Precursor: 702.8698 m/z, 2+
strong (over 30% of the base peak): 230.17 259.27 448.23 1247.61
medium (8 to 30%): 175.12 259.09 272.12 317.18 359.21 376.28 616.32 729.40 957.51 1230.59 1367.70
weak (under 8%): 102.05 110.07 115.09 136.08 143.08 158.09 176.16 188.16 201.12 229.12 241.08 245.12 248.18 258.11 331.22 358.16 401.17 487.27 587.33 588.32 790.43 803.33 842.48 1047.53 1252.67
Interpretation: [TMT6plex]-EQELLDWSR
Posterior probability: 0.99
Alternative assignments: nothing close
PTMs: a TMT 6/10/11-plex tag on the N-terminus | Monoisotopic mass: 1403.7248 Da | Bonds covered: 7 of 8 | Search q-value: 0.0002 | Source protein: Methionyl-tRNA formyltransferase (fmt, P94463) | Location: 208-216 | Precursor neutral mass: 1403.725 Da | Residues the ladder does not order: W7-S8
Interpreted peaks:
- 102.05: E immonium
- 158.09: y1-NH3
- 175.12: y1
- 230.17: intact tag
- 245.12: y2-NH3
- 331.22: a1
- 359.21: b1
- 448.23: y3
- 487.27: b2
- 588.32: a3
- 616.32: b3
- 729.40: b4
- 842.48: b5
- 957.51: b6

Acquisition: The sample was taken from Bacillus subtilis PY79. Conditions of this sample: strain: PY79; material: mature spores; extract: high pH reversed-phase peptide fraction; fraction: 1. The digesting enzyme was trypsin. The instrument used was Orbitrap Fusion.